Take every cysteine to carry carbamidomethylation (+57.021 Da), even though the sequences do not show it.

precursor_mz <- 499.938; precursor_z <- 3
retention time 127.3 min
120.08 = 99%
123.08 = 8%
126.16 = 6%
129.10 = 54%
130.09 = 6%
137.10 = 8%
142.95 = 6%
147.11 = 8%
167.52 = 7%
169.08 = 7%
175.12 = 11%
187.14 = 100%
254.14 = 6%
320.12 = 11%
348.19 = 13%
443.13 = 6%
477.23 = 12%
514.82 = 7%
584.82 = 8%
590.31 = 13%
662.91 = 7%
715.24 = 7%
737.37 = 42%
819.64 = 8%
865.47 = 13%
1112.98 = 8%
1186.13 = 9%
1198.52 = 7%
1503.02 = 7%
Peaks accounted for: 147.11 = y(1), 348.19 = y(4), 477.23 = y(5), 590.31 = y(6), 737.37 = y(7), 865.47 = y(8), 584.82 = y(11)^2, 129.10 = y(1)-18, 130.09 = y(1)-17, 187.14 = a(2), 320.12 = internal DGF, 120.08 = F immonium
Top hit: TLDGFVKFLESGGK
Match probability: 0.99
Runners-up: nothing close
Calculated monoisotopic mass: 1496.7875 Da | Bond coverage: 7 of 13 | From protein: Protein disulfide-isomerase (MEDL_49254, A0A8S3TYR7) | Protein's organism: Mytilus edulis | Observed mass: 1496.792 Da | Stretches of unproven order: T1-D3, G4-V6, S11-G13

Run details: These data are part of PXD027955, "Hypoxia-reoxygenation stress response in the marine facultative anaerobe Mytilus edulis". Taxonomy: Mytilus edulis. Recorded for this sample: material: digestive gland mitochondria; extract: phosphoprotein enrichment; treatment: normoxic control. Cleaved with trypsin. Source instrument: Q Exactive.